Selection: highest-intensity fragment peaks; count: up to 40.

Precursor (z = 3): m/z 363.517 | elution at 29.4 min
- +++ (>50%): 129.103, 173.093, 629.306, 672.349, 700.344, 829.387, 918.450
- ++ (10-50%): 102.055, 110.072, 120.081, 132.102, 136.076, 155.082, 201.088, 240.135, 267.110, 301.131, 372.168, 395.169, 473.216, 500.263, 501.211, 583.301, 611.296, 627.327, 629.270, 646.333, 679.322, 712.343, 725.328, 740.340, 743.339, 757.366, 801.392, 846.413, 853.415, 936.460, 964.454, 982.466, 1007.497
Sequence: AEKAYHEQL
Probability: 0.90
Theoretical neutral mass: 1087.5298 Da | Matched intensity: 40% | Backbone bonds with an ion: 4 of 8 | Order taken from the database: A1-E2, K3-H6
Ion assignments:
m/z 102.055: imm. E
m/z 110.072: imm. H
m/z 132.102: y1
m/z 136.076: imm. Y
m/z 173.093: a2
m/z 201.088: b2
m/z 372.168: y6-NH3²⁺
m/z 395.169: internal HEQ
m/z 500.263: internal KAYH
m/z 501.211: internal AYHE
m/z 672.349: a6
m/z 700.344: b6
m/z 743.339: y6-NH3
m/z 801.392: a7
m/z 829.387: b7

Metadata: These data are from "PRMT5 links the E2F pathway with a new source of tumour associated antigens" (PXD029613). Origin (species): Homo sapiens. HLA class I complexes immunoprecipitated with W6/32 antibody, eluted with acetic acid, peptides separated on ProSwift RP-1S into two pooled fractions (even/odd), label-free, Orbitrap Fusion Lumos. No protease was used to prepare these peptides. The instrument was Orbitrap Fusion Lumos.